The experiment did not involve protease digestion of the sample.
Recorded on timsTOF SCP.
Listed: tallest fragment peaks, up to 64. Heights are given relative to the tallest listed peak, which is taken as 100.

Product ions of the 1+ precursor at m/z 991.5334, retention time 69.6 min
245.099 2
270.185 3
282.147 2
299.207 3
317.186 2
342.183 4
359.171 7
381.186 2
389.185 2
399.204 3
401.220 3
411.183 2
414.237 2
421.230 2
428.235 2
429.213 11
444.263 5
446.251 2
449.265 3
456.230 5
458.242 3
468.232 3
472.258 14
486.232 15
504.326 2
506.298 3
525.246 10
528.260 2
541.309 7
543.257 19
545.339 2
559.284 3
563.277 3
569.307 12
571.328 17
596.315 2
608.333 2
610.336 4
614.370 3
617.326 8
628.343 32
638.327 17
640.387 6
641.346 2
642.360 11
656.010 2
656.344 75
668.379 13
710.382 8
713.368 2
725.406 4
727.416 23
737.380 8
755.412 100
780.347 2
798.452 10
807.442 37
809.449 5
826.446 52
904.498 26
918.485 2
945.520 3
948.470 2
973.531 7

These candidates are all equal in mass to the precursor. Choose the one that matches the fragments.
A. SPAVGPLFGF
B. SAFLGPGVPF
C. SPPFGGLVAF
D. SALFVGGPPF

Option C: SPPFGGLVAF. Counting the matched b and y ions gives 3 for A, 2 for B, 11 for C and 2 for D.

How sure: very high
Explained peaks: 755.412 is b8 | 656.344 is b7 | 826.446 is b9 | 807.442 is y8 | 628.343 is a7 | 904.498 is y9 | 727.416 is a8 | 543.257 is b6 | 638.327 is b7-H2O | 571.328 is internal PFGGLV | 486.232 is b5 | 472.258 is internal PFGGL | 569.307 is internal PPFGGL | 429.213 is b4 | 525.246 is b6-H2O | 798.452 is a9 | 710.382 is y7 | 359.171 is internal PFGG | 973.531 is precursor-H2O | 456.230 is internal PPFGG | 342.183 is internal PPF | 270.185 is internal GLV | 458.242 is a5 | 401.220 is a4 | 399.204 is internal PPFG | 468.232 is b5-H2O | 506.298 is y5 | 282.147 is b3